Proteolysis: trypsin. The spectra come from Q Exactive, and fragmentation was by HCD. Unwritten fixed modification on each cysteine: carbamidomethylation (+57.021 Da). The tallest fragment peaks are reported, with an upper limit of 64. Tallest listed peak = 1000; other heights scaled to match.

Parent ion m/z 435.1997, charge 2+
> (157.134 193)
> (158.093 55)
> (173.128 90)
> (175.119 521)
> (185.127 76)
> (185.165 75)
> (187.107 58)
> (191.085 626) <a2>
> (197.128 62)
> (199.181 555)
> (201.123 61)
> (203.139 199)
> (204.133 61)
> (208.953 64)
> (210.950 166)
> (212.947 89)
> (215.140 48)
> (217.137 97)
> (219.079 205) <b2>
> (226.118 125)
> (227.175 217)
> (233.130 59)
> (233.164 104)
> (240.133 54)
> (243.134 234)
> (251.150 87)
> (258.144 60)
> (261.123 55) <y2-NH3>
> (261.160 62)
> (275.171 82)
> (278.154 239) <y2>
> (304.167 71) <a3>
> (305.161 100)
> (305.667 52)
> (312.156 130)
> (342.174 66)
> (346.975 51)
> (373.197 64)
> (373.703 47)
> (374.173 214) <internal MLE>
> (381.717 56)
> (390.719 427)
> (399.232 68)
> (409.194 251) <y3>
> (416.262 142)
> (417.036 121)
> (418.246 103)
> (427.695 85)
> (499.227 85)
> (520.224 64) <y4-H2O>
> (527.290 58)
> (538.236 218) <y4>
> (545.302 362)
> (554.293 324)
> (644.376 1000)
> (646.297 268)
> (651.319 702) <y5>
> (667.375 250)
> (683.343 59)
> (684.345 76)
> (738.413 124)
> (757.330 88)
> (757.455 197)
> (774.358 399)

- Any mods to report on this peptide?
  Negative.

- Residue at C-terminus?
  The residue is lysine (K).

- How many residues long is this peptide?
  Number of residues: 7.

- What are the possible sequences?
  SMLEMMK
Assignment confidence: 0.95
Next best: none close
Probably co-isolated: LLVELQR, 2+, precursor 435.77. Ions: y1 175.119, b2 227.175, y3 416.262, y4 545.302, y5 644.376, y6 757.455